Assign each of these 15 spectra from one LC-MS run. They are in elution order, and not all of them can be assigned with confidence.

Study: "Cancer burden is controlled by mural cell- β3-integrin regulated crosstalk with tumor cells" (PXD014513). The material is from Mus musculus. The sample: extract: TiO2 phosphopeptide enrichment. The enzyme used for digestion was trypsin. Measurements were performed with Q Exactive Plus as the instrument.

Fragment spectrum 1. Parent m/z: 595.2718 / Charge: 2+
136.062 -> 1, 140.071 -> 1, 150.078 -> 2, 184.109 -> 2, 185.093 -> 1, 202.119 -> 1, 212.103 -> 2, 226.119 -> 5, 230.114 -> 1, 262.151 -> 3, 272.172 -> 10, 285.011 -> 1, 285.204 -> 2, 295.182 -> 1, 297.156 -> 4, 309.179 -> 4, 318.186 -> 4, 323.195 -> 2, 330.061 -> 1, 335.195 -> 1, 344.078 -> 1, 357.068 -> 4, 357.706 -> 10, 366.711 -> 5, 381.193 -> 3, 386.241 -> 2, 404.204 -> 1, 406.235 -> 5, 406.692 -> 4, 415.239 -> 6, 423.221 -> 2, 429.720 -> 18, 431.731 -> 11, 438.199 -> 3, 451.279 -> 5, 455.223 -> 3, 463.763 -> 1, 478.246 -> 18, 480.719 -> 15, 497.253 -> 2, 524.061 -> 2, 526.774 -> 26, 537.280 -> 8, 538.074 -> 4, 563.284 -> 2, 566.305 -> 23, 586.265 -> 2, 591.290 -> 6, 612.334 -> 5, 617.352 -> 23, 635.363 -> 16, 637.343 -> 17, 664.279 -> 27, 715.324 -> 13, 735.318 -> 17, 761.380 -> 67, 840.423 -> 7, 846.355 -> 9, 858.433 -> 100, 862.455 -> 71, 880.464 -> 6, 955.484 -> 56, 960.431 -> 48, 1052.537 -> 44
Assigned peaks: 272.172 [y2 +PR], 664.279 [y5 +PQS[Phospho]], 735.318 [y6 +A], 960.431 [y8 +PQ], 480.719 [y8^2+], 230.114 [b2 +QT], 455.223 [b4 +PQ], 566.305 [y5-H3PO4], 637.343 [y6-H3PO4], 846.355 [y7-NH3], 862.455 [y8-H3PO4], 431.731 [y8-H3PO4^2+], 212.103 [b2-H2O], 438.199 [b4-NH3], 202.119 [a2], 586.265 [prec-H2O^2+], 297.156 [int PQA]
Candidate: QTPQAPQS[Phospho]PR, 0.90
Intensity explained: 35%
Neutral mass: 1188.529 Da

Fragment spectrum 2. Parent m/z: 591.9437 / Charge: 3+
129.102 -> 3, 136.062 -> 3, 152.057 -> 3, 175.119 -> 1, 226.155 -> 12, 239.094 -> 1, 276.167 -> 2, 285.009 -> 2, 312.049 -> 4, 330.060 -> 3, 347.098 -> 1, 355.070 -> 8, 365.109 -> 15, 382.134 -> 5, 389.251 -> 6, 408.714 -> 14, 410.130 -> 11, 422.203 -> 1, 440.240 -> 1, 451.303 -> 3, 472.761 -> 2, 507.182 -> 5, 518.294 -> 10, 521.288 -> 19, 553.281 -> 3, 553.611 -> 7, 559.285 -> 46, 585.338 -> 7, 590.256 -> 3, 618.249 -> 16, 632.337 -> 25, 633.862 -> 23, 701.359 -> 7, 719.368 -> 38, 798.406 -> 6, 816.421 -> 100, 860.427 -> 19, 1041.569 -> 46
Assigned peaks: 175.119 [y1 +R], 276.167 [y2 +T], 389.251 [y3 +I], 518.294 [y4 +E], 632.337 [y5 +N], 719.368 [y6 +S], 816.421 [y7 +P], 408.714 [y7^2+], 472.761 [y8^2+ +K], 1041.569 [y9 +P], 521.288 [y9^2+], 585.338 [y10^2+ +K], 633.862 [y11^2+ +P], 701.359 [y6-H2O], 798.406 [y7-H2O], 410.130 [b4-H3PO4], 507.182 [b5-H3PO4], 860.427 [b8-H3PO4], 559.285 [prec-H3PO4^3+], 226.155 [int PK], 451.303 [int PKPK]
Candidate: [Gln->pyro-Glu]-QDS[Phospho]NPKPKPSNEITR, 0.99
Intensity explained: 84%
Neutral mass: 1772.809 Da

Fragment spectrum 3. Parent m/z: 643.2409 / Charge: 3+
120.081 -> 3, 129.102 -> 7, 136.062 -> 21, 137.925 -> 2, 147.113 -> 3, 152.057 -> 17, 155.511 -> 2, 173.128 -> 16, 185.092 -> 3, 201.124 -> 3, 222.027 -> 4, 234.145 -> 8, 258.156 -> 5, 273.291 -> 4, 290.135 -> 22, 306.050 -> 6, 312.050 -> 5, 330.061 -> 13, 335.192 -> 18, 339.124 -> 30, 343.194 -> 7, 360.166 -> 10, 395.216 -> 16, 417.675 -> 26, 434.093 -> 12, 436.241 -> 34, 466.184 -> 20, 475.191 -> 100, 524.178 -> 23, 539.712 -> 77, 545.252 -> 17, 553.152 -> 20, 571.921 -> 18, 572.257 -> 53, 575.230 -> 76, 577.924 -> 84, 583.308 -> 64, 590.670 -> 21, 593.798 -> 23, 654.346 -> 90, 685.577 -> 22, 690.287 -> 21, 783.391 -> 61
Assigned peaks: 147.113 [y1 +K], 234.145 [y2 +S], 335.192 [y3 +T], 436.241 [y4 +T], 583.308 [y5 +F], 654.346 [y6 +A], 783.391 [y7 +E], 258.156 [b2 +RT], 395.216 [b3 +H], 339.124 [b5^2+ +S[Phospho]D], 129.102 [y1-H2O], 290.135 [b5-H3PO4^2+], 524.178 [b9-H3PO4^2+], 120.081 [imm F]
Candidate: RTHS[Phospho]DAS[Phospho]DDEAFTTSK, 0.98
Intensity explained: 35%
Neutral mass: 1926.701 Da

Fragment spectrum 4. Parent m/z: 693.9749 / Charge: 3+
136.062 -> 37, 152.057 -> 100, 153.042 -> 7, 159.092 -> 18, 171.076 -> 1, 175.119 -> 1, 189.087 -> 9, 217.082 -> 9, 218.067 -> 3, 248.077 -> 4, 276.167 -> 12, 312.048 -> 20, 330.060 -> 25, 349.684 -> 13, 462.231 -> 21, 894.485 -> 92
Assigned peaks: 175.119 [y1 +R], 276.167 [y2 +T], 462.231 [y4 +GE], 349.684 [y6^2+ +HV], 894.485 [y8 +PV], 217.082 [b2 +SE], 189.087 [a2], 159.092 [imm W]
Candidate: SEWSDASQKS[Phospho]PVHVGETR, 0.65; SEWS[Phospho]DASQKSPVHVGETR, 0.15; SEWSDAS[Phospho]QKSPVHVGETR, 0.10
Too few site-determining ions to place the modification firmly.
Neutral mass: 2078.903 Da

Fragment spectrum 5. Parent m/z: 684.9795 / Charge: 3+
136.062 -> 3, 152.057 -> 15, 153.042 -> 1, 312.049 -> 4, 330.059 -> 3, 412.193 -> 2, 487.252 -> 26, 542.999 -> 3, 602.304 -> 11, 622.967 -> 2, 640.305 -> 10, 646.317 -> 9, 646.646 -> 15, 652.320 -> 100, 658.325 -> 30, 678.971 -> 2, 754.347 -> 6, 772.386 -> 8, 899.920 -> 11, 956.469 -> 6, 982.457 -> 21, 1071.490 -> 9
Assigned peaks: 602.304 [y5], 487.252 [y8^2+ +SQR], 658.325 [y11^2+ +NLD], 772.386 [y13^2+ +LD], 956.469 [y8-NH3], 1071.490 [y9-NH3], 899.920 [y16-H3PO4^2+], 412.193 [b4-H3PO4], 640.305 [b6-H3PO4], 754.347 [b7-H3PO4], 982.457 [b9-H3PO4], 652.320 [prec-H3PO4^3+], 678.971 [prec-H2O^3+]
Candidate: RGES[Phospho]LDNLDSQRPGSWR, 0.90
Intensity explained: 81%
Neutral mass: 2051.917 Da

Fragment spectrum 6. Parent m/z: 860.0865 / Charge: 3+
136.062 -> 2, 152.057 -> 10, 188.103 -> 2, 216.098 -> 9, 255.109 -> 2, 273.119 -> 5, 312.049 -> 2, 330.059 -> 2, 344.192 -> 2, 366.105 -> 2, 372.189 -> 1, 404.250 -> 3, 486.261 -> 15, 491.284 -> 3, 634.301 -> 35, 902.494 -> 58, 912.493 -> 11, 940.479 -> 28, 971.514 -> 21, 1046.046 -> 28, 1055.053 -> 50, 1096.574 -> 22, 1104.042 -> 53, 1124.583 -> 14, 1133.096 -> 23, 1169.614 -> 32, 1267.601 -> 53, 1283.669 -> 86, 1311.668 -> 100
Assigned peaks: 404.250 [y4], 491.284 [y5 +S], 902.494 [y9], 1267.601 [y12 +PTS[Phospho]], 634.301 [y12^2+], 1104.042 [y22^2+], 216.098 [b2 +NT], 273.119 [b3 +G], 372.189 [b4 +V], 1311.668 [b14], 971.514 [y10-H3PO4], 486.261 [y10-H3PO4^2+], 1169.614 [y12-H3PO4], 1055.053 [y22-H3PO4^2+], 1133.096 [y24-H3PO4^2+], 255.109 [b3-H2O], 188.103 [a2], 344.192 [a4], 1283.669 [a14], 366.105 [int PTS[Phospho]]
Candidate: NTGVSSASRPSPGIPTS[Phospho]PSNLSSGLK, 0.90
Intensity explained: 82%
Neutral mass: 2577.238 Da

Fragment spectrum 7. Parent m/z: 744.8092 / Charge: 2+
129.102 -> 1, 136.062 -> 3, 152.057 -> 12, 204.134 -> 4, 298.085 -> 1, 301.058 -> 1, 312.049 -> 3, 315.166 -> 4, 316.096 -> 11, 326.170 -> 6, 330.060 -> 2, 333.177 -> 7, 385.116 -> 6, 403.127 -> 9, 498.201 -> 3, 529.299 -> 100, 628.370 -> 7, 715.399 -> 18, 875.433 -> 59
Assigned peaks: 204.134 [y2 +GK], 333.177 [y3 +E], 529.299 [y5 +PV], 628.370 [y6 +V], 715.399 [y7 +S], 875.433 [y8 +C[Carbamidomethyl]], 129.102 [y1-H2O], 315.166 [y3-H2O], 316.096 [b3-H3PO4], 403.127 [b4-H3PO4], 326.170 [int PVE]
Candidate: S[Phospho]MDSLC[Carbamidomethyl]SVPVEGK, 0.85; SMDS[Phospho]LC[Carbamidomethyl]SVPVEGK, 0.15
Too few site-determining ions to place the modification firmly.
Intensity explained: 88%
Neutral mass: 1487.604 Da

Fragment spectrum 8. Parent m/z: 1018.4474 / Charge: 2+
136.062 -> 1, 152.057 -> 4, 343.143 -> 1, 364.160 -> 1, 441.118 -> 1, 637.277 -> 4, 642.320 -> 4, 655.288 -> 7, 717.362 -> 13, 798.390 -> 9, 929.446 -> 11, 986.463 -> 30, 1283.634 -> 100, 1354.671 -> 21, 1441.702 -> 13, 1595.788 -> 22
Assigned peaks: 717.362 [y9], 929.446 [y11 +PD], 986.463 [y12 +G], 1283.634 [y15 +PSL], 642.320 [y15^2+], 1354.671 [y16 +A], 1441.702 [y17 +S], 1595.788 [y19 +PG], 798.390 [y19^2+], 441.118 [b3 +C[Carbamidomethyl]LS[Phospho]], 343.143 [b3-H3PO4], 655.288 [b7-H3PO4]
Candidate: C[Carbamidomethyl]LS[Phospho]PGSAPSLGPDGGGGGSGLR, 0.90
Intensity explained: 96%
Neutral mass: 2034.880 Da

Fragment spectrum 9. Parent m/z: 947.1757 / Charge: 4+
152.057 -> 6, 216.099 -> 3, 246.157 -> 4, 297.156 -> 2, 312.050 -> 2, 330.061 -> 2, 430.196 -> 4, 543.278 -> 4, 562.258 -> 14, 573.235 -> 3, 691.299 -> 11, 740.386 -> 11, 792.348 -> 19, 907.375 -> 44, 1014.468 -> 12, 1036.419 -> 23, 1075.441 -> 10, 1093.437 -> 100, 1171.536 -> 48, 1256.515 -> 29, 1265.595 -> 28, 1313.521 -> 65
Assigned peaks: 246.157 [y2 +AR], 562.258 [y5 +SND], 691.299 [y6 +E], 792.348 [y7 +T], 907.375 [y8 +D], 1036.419 [y9 +E], 1093.437 [y10 +G], 1256.515 [y11 +Y], 1313.521 [y12 +G], 216.099 [b2 +NT], 430.196 [b4 +VD], 543.278 [b5 +I], 1265.595 [b22^2+], 1075.441 [y10-H2O], 297.156 [b3-H2O], 1171.536 [b20-H2O^2+]
Candidate: NTVDIVDKPENS[Phospho]PQRNELETLGYGEDTESNDAR, 0.85
Intensity explained: 92%
Neutral mass: 3784.674 Da

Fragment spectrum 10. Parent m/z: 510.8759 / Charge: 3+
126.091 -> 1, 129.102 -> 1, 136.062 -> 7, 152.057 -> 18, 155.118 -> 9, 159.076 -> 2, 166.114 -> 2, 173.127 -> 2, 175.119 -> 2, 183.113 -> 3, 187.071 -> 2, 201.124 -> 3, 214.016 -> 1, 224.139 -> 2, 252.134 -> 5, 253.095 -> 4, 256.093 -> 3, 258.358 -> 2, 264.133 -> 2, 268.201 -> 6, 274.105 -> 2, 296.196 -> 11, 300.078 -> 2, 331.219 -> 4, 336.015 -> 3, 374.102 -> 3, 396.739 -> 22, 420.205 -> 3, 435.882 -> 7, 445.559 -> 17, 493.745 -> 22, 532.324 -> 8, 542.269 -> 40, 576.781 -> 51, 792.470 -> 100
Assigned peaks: 175.119 [y1 +R], 331.219 [y2 +R], 166.114 [y2^2+], 493.745 [y7^2+], 542.269 [y8^2+ +P], 576.781 [y9-H3PO4^2+], 183.113 [b2-H3PO4], 253.095 [a2]
Candidate: S[Phospho]LS[Phospho]PPWEQDRR, 0.99
Intensity explained: 34%
Neutral mass: 1529.606 Da

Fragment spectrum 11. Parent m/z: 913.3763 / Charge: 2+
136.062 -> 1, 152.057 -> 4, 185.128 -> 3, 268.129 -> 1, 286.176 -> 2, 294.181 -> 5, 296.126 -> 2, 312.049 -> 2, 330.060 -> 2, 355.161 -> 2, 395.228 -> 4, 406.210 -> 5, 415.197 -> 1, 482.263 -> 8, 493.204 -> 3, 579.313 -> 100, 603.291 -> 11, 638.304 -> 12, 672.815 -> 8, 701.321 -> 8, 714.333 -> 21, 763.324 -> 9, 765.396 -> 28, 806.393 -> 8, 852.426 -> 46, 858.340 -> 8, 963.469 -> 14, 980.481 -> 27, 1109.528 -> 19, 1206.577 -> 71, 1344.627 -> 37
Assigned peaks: 294.181 [y2 +FK], 395.228 [y3 +T], 482.263 [y4 +S], 579.313 [y5 +P], 765.396 [y6 +W], 852.426 [y7 +S], 980.481 [y8 +Q], 1109.528 [y9 +E], 1206.577 [y10 +P], 185.128 [b2 +LA], 286.176 [b3 +T], 638.304 [y11-H3PO4^2+], 355.161 [int PEQ]
Candidate: LATS[Phospho]S[Phospho]PEQSWPSTFK, 0.90; LAT[Phospho]SS[Phospho]PEQSWPSTFK, 0.05
Too few site-determining ions to place the modification firmly.
Intensity explained: 69%
Neutral mass: 1824.738 Da

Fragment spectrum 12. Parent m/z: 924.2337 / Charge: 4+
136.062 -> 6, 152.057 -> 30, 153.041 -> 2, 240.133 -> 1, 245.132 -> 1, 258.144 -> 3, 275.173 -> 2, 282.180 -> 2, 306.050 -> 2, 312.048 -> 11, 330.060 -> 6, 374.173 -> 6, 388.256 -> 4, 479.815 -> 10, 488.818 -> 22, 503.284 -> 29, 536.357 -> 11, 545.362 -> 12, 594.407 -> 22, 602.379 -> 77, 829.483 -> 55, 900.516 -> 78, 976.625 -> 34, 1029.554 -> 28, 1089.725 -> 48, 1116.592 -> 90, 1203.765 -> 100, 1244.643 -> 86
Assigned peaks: 275.173 [y2 +QK], 388.256 [y3 +L], 503.284 [y4 +D], 829.483 [y7 +NLV], 900.516 [y8 +A], 1029.554 [y9 +E], 1116.592 [y10 +S], 1244.643 [y12 +GA], 594.407 [b5], 976.625 [b9], 488.818 [b9^2+], 1089.725 [b10 +I], 545.362 [b10^2+], 1203.765 [b11 +N], 602.379 [b11^2+], 258.144 [y2-NH3], 479.815 [b9-H2O^2+], 536.357 [b10-H2O^2+], 282.180 [int LPA]
Candidate: RKPVLPALTINPTIAEGPS[Phospho]PTSEGASEANLVDLQK, 0.70; RKPVLPALTINPTIAEGPSPT[Phospho]SEGASEANLVDLQK, 0.05; RKPVLPALTINPT[Phospho]IAEGPSPTSEGASEANLVDLQK, 0.05; RKPVLPALTINPTIAEGPSPTS[Phospho]EGASEANLVDLQK, 0.05
Too few site-determining ions to place the modification firmly.
Neutral mass: 3692.906 Da

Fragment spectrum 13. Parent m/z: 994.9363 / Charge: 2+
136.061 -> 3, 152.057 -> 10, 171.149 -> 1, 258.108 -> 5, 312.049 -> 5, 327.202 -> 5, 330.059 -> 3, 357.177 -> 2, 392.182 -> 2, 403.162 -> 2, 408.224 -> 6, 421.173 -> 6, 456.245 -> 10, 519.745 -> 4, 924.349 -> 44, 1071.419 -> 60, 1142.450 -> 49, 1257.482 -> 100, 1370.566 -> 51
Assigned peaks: 408.224 [y3 +NFK], 924.349 [y7], 1071.419 [y8 +F], 1142.450 [y9 +A], 1257.482 [y10 +D], 1370.566 [y11 +I], 327.202 [b3 +VVQ], 456.245 [b4 +E], 171.149 [a2], 258.108 [int QE], 357.177 [int VQE], 392.182 [int YID], 403.162 [int QEY-H2O], 421.173 [int QEY]
Candidate: VVQEYIDAFSDY[Phospho]ANFK, 0.99
Intensity explained: 93%
Neutral mass: 1987.858 Da

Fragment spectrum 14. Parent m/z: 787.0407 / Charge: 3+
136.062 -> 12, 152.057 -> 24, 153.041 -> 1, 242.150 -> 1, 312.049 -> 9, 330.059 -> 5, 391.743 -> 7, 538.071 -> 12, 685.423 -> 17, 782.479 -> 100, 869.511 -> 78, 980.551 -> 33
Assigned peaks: 685.423 [y7], 782.479 [y8 +P], 391.743 [y8^2+], 869.511 [y9 +S], 980.551 [y10-NH3], 242.150 [int IQ]
Candidate: SDSSGGYTLS[Phospho]DVIQSPPSAGLLK, 0.10; SDSS[Phospho]GGYTLSDVIQSPPSAGLLK, 0.10; SDS[Phospho]SGGYTLSDVIQSPPSAGLLK, 0.10; S[Phospho]DSSGGYTLSDVIQSPPSAGLLK, 0.10
Too few site-determining ions to place the modification firmly.
Neutral mass: 2358.100 Da

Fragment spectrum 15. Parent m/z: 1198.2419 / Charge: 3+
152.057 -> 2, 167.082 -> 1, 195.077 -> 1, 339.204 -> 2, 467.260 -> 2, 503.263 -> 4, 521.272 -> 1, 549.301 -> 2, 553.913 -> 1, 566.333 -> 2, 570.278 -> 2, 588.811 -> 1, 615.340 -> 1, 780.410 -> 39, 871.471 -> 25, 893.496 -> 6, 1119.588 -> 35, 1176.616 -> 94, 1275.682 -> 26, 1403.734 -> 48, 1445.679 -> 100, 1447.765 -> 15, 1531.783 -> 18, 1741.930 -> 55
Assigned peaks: 570.278 [y6], 780.410 [y8 +PL], 893.496 [y9 +L], 1119.588 [y11 +PE], 1176.616 [y12 +G], 588.811 [y12^2+], 1275.682 [y13 +V], 1403.734 [y15 +GA], 1531.783 [y16 +Q], 1741.930 [y18 +PL], 871.471 [y18^2+], 1447.765 [y30^2+], 503.263 [y10-NH3^2+], 339.204 [int PLQ], 467.260 [int PLQGA], 566.333 [int PLQGAV]
Candidate: VS[Phospho]PPAS[Phospho]PTLDVELGAGEAPLQGAVGPELPLGGSHGR, 0.55; VS[Phospho]PPASPT[Phospho]LDVELGAGEAPLQGAVGPELPLGGSHGR, 0.15; VSPPAS[Phospho]PT[Phospho]LDVELGAGEAPLQGAVGPELPLGGSHGR, 0.15
Too few site-determining ions to place the modification firmly.
Neutral mass: 3591.704 Da